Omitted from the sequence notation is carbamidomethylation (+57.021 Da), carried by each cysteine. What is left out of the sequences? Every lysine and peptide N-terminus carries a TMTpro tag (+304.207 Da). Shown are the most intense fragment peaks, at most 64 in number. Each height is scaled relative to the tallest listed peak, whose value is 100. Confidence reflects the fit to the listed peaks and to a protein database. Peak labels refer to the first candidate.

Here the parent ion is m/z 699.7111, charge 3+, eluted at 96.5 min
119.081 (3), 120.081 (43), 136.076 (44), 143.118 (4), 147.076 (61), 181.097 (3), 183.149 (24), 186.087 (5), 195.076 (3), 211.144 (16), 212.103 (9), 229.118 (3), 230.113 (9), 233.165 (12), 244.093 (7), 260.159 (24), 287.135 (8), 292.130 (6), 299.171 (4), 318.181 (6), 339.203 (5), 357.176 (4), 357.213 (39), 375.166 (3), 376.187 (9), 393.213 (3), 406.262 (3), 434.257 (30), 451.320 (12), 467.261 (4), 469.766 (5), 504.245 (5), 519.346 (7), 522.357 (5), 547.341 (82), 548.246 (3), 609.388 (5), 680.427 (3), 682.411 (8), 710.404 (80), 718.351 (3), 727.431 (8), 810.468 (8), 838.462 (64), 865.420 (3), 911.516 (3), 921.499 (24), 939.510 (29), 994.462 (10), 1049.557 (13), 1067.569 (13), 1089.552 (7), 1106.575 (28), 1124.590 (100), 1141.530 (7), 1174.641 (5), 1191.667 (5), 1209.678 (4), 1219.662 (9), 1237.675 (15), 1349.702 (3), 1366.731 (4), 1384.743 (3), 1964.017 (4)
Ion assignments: 147.076 = y1 +Q; 260.159 = y2 +L; 357.213 = y3 +P; 434.257 = b1 +E; 547.341 = b2 +I; 710.404 = b3 +Y; 838.462 = b4 +Q; 939.510 = b5 +T; 1067.569 = b6 +Q; 1124.590 = b7 +G; 1237.675 = b8 +I; 1384.743 = b9 +F; 339.203 = y3-H2O; 467.261 = y4-H2O; 921.499 = b5-H2O; 1049.557 = b6-H2O; 1106.575 = b7-H2O; 1219.662 = b8-H2O; 1366.731 = b9-H2O; 406.262 = a1; 519.346 = a2; 682.411 = a3; 810.468 = a4; 911.516 = a5; 1209.678 = a8; 183.149 = internal PL-CO; 186.087 = internal QG; 211.144 = internal PL; 212.103 = internal QT-H2O; 229.118 = internal LD; 230.113 = internal QT; 244.093 = internal DQ; 287.135 = internal TQG; 292.130 = internal YQ; 299.171 = internal QGI; 318.181 = internal GIF; 357.176 = internal LDQ; 376.187 = internal FLD; 504.245 = internal FLDQ; 120.081 = imm. F; 136.076 = imm. Y
Candidate peptides:
#1 EIYQTQGIFLDQPLQ: almost certain, 99%
Calculated monoisotopic mass: 2096.1115 Da
Precursor mass error: +0.0 ppm
Neutral mass: 2096.111 Da
Order not fixed by the main ion series: L10-Q12

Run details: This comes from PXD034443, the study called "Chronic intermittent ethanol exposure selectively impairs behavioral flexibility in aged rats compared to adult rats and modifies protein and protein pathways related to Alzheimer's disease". The sample was obtained from Rattus norvegicus. Sample details: material: hippocampus; time: young adult (8 weeks old at start); tmt mix: ethanol gavage and water gavage rats; fraction: 22. The digestion used trypsin. Analysis was carried out on Q Exactive HF.